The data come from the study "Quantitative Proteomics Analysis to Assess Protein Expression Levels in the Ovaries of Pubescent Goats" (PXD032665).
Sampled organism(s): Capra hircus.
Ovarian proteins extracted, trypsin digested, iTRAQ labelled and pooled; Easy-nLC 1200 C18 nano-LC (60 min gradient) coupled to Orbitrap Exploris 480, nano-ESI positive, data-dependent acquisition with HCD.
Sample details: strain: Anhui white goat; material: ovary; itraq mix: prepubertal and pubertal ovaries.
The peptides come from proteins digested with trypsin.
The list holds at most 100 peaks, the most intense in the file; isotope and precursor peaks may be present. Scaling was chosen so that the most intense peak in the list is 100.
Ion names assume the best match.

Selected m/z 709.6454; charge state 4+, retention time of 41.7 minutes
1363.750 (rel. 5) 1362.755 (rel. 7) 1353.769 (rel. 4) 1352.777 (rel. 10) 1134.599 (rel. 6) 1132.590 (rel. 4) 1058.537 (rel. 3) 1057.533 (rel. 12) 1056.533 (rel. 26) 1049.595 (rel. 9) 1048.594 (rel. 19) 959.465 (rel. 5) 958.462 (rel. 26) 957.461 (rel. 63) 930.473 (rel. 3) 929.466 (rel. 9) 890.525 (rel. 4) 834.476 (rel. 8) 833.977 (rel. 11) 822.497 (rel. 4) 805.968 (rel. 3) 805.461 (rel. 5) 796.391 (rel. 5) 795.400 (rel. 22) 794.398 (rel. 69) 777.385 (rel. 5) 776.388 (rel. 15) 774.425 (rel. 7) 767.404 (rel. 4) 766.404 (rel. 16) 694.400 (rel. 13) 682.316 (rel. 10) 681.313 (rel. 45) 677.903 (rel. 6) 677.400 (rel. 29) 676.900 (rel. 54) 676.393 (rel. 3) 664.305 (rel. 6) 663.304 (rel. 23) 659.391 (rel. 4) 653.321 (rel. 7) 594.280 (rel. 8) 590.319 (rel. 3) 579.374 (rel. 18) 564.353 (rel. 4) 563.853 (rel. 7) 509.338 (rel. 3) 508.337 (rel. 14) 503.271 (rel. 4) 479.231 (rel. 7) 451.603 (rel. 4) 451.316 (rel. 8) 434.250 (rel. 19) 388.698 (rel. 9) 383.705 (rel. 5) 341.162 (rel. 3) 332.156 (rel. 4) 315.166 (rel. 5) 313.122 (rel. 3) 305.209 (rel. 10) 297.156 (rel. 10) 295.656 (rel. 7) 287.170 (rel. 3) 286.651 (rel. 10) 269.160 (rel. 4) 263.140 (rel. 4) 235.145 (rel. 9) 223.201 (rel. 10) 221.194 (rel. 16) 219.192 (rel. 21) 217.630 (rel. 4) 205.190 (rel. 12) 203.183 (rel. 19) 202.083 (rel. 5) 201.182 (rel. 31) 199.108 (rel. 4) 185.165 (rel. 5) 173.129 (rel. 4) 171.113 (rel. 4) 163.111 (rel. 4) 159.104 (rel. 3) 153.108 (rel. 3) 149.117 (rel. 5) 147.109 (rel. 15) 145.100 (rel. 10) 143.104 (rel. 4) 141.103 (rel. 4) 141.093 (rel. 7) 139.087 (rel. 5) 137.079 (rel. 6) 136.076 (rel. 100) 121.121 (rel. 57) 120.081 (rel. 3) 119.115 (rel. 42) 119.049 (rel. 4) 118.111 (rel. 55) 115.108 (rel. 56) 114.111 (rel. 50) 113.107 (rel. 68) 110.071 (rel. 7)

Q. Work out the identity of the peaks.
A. y1+ = 451.316 | y2+ = 508.337 | y3+ = 579.374 | y4+ = 694.400 | y5++ = 563.853 | y7+ = 1352.777 | y7++ = 676.900 | y7+++ = 451.603 | y10++ = 805.461 | y11++ = 833.977 | y12++ = 890.525 | b1+ = 434.250 | b2+ = 594.280 | b3+ = 681.313 | b4+ = 794.398 | b5+ = 957.461 | b6+ = 1056.533 | y4-H2O+ = 676.393 | b3-H2O+ = 663.304 | b4-H2O+ = 776.388 | a3+ = 653.321 | a4+ = 766.404 | a5+ = 929.466 | int IG = 171.113 | int GGS = 202.083 | int YV-CO = 235.145 | int YV = 263.140 | int IGGS = 315.166 | int PEK(+304.21)D = 774.425 | immonium Y = 136.076 | cleaved tag = 305.209 | reporter = 113.107 | reporter = 114.111 | reporter = 115.108 | reporter = 118.111 | reporter = 119.115 | reporter = 121.121 | immonium Y 13C = 137.079 | y2+ 13C = 509.338 | y5++ 13C = 564.353 | b3-H2O+ 13C = 664.305 | y7++ 13C = 677.400 | y7++ 13C2 = 677.903 | b3+ 13C = 682.316 | a4+ 13C = 767.404 | b4-H2O+ 13C = 777.385 | b4+ 13C = 795.400 | y10++ 13C = 805.968 | y11++ 13C = 834.476 | a5+ 13C = 930.473 | b5+ 13C = 958.462 | b5+ 13C2 = 959.465 | b6+ 13C = 1057.533 | b6+ 13C2 = 1058.537 | y7+ 13C = 1353.769

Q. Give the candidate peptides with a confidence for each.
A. (+304.21)-EC(+57.02)SIYVIGGSIPEK(+304.21)DAGK(+304.21)
Reliability: 99%

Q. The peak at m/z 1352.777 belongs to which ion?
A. The peak at m/z 1352.777 belongs to y7+, i.e. the last 7 residues (PEKDAGK), charge 1+.

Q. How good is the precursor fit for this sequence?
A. That is an error of -3.2 ppm, since the calculated m/z is 709.6477.

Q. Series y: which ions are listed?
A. y1, y2, y3, y4, y5, y7, y10, y11 and y12.